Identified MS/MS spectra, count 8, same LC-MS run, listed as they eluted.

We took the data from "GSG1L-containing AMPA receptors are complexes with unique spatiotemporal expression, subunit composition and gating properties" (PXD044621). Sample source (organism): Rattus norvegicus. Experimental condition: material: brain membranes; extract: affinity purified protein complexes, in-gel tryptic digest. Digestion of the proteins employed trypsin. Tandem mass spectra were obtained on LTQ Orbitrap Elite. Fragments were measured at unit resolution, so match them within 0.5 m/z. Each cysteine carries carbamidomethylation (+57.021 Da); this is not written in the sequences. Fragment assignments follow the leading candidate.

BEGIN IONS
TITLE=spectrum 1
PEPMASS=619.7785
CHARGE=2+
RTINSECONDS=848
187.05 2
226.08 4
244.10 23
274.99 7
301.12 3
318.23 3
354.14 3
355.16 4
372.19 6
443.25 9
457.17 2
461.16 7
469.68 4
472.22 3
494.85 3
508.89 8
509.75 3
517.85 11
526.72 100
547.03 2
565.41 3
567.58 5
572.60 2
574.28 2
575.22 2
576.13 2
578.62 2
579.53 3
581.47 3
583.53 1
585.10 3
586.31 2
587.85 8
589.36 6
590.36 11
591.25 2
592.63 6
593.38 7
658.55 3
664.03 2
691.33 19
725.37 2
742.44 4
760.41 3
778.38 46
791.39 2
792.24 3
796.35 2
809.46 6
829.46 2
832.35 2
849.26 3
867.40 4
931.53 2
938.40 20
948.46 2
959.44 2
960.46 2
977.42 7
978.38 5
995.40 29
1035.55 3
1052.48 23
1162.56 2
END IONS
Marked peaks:
  187.05 b2
  226.08 y2-H2O
  244.10 y2
  301.12 b3
  354.14 y3-H2O
  355.16 y3-NH3
  372.19 y3
  443.25 y4
  461.16 b4
  469.68 y8(2+)
  517.85 y9-H2O(2+)
  526.72 y9(2+)
  590.36 y5
  591.25 y5 isotope
  691.33 y6
  760.41 y7-H2O
  778.38 y7
  796.35 b7
  849.26 b8-H2O
  867.40 b8
  938.40 y8
  977.42 b9-H2O
  995.40 b9
  1052.48 y9
Ranked matches: {"SVNCSTM[+15.9949]AQPK": "99%"}

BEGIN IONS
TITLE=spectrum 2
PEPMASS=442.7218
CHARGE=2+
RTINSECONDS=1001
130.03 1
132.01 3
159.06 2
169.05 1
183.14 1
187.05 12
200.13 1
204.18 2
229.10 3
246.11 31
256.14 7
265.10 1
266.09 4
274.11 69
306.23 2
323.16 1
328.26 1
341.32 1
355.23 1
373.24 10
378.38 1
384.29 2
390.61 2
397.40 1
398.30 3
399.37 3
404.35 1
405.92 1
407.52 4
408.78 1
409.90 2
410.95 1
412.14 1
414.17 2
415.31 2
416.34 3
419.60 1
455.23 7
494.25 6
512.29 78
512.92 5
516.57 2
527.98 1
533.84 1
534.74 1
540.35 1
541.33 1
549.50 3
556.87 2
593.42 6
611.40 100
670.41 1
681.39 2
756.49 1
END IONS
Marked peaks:
  187.05 y2-NH3
  246.11 a2
  256.14 b2-H2O
  274.11 b2
  306.23 y7(2+)
  373.24 b3
  398.30 y4
  399.37 y8(2+)
  455.23 y5
  494.25 y6-H2O
  512.29 y6
  593.42 y7-H2O
  611.40 y7
  681.39 b7
Ranked matches: {"SWVGGGHGK": "99%"}

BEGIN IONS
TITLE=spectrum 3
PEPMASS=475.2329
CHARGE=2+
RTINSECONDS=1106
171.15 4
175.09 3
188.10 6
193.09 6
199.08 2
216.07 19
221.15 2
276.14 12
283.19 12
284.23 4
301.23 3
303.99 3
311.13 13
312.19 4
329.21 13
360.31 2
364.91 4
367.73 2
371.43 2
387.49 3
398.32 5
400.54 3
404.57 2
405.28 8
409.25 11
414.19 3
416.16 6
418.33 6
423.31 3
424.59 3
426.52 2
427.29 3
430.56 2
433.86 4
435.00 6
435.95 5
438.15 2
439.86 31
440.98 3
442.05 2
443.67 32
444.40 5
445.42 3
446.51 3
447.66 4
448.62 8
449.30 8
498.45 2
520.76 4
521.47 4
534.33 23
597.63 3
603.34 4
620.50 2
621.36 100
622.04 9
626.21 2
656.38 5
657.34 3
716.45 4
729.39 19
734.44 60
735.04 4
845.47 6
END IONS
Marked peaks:
  175.09 y1
  188.10 a2
  199.08 b2-NH3
  216.07 b2
  276.14 y2
  301.23 a3
  311.13 b3-H2O or y5(2+)
  329.21 b3
  398.32 b4-H2O
  405.28 y3
  409.25 y7-H2O(2+)
  416.16 b4
  534.33 y4
  603.34 y5-H2O
  621.36 y5
  656.38 b6-H2O
  716.45 y6-H2O
  734.44 y6
Ranked matches: {"NTLSEETR": "99%"}

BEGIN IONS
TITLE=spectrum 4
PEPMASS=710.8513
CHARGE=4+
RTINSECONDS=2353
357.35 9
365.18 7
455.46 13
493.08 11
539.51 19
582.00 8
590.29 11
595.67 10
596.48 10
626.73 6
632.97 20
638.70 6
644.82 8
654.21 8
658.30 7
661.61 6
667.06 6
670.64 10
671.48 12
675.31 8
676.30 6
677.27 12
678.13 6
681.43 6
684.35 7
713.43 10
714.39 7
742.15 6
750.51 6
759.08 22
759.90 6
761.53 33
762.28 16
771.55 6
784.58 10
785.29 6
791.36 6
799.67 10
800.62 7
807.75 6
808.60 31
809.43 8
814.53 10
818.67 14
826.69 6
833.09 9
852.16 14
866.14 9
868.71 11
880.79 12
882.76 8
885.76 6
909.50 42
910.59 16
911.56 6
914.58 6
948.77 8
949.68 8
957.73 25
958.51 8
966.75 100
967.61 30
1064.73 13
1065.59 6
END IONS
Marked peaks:
  357.35 y6(2+)
  365.18 b3
  455.46 y8(2+)
  493.08 b5
  590.29 b6
  713.43 y6
  759.08 b14(2+)
  808.60 b15(2+)
  852.16 b16(2+)
  880.79 y24(3+)
  909.50 y8
  910.59 y8 isotope
  966.75 b18(2+)
  1064.73 b20(2+)
Ranked matches: {"NSYGAPAEDIKQNQVSTQPVPQEPSR": "90%"}

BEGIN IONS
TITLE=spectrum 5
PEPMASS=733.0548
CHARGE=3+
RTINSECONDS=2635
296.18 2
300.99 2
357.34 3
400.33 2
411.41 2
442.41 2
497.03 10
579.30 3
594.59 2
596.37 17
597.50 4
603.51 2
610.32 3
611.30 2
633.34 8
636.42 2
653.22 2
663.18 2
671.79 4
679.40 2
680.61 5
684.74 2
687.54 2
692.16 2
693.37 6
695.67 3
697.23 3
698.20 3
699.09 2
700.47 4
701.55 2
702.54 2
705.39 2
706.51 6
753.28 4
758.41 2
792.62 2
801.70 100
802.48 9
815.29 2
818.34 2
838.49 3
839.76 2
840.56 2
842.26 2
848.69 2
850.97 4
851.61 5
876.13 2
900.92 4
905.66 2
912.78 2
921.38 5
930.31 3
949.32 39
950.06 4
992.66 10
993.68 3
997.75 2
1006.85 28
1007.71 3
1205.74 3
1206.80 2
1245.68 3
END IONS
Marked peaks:
  357.34 y3
  497.03 y10(2+)
  579.30 b6-NH3
  596.37 b6
  597.50 b6 isotope
  603.51 b12(2+)
  633.34 y19(3+)
  680.61 b14(2+)
  693.37 b7
  801.70 y16(2+)
  838.49 y8
  850.97 y17(2+)
  949.32 y19(2+)
  992.66 y10
  993.68 y10 isotope
  1006.85 y20(2+)
  1205.74 b12
  1206.80 b12 isotope
Ranked matches: {"GQDPVVPAPTKDPGPTAPDPLK": "90%"}

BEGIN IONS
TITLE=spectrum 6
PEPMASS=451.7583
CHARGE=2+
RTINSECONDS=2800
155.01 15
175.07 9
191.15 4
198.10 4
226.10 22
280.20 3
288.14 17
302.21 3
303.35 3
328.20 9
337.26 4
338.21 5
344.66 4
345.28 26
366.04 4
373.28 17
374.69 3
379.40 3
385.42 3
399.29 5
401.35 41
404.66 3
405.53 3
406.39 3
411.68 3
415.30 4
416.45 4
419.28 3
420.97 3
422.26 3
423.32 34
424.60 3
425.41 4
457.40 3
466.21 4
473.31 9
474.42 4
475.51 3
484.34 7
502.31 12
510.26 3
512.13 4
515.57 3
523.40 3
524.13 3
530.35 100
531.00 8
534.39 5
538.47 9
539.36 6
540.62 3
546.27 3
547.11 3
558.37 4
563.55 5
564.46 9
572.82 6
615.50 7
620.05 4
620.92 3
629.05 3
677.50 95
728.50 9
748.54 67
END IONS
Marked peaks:
  155.01 b2
  175.07 y1
  198.10 a3
  226.10 b3
  288.14 y2
  345.28 a4
  373.28 b4
  401.35 y3
  423.32 y7(2+)
  484.34 b5-H2O
  502.31 b5
  530.35 y4
  615.50 b6
  677.50 y5
  728.50 b7
  748.54 y6
Ranked matches: {"GPAFEIIR": "99%"}

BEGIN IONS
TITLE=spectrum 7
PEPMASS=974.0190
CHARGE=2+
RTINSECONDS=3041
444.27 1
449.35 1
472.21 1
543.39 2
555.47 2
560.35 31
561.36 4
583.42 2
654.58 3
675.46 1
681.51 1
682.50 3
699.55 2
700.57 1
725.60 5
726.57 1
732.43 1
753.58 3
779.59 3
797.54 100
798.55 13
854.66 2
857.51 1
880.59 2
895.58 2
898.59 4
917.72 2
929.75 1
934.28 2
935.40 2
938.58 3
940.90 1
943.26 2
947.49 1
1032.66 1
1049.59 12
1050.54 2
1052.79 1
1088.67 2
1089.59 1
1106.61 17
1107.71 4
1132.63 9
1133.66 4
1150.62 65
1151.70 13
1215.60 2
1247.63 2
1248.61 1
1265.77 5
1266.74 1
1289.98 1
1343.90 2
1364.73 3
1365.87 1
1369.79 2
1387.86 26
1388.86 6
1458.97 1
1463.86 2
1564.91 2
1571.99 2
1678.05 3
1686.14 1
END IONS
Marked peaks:
  543.39 y5-NH3
  555.47 a5
  560.35 y5
  561.36 y5 isotope
  654.58 a6
  675.46 y6
  682.50 b6
  732.43 y7
  779.59 b7-H2O
  797.54 b7
  798.55 b7 isotope
  880.59 b8-H2O
  898.59 b8
  935.40 y9-NH3
  1049.59 y10
  1050.54 y10 isotope
  1132.63 y11-H2O
  1150.62 y11
  1151.70 y11 isotope
  1265.77 y12
  1266.74 y12 isotope
  1364.73 y13
  1365.87 y13 isotope
  1369.79 b13-H2O
  1387.86 b13
  1388.86 b13 isotope
  1463.86 y14
  1564.91 y15
  1571.99 b15
  1678.05 y16
Ranked matches: {"LRLTVVDTPGYGDAINSR": "99%"}

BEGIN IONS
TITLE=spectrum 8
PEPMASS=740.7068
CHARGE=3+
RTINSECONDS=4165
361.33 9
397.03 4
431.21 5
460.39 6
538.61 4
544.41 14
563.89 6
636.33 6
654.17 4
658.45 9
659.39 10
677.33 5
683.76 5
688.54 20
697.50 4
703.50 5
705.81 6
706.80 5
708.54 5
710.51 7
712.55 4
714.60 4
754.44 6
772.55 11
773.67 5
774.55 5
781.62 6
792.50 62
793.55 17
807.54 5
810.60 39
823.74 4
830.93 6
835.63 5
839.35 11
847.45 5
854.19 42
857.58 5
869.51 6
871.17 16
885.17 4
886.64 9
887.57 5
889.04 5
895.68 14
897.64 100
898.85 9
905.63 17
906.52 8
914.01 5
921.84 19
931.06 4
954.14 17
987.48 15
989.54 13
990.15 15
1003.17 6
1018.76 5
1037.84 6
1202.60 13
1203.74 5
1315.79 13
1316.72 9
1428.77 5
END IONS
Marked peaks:
  361.33 y3
  431.21 b4
  460.39 y4
  658.45 b12(2+)
  659.39 b6
  703.50 y6-H2O
  754.44 b7-H2O
  772.55 b7 or y14-H2O(2+)
  781.62 y14(2+)
  792.50 y7
  793.55 y7 isotope
  839.35 y15(2+)
  869.51 b8-NH3
  886.64 b8 or y16-H2O(2+)
  895.68 y16(2+)
  905.63 y8
  906.52 y8 isotope
  1018.76 y9
  1037.84 b19(2+)
  1202.60 b11
  1315.79 b12
  1316.72 b12 isotope
  1428.77 b13
Ranked matches: {"TDDVLDLNNSDLIACTVITK": "99%"}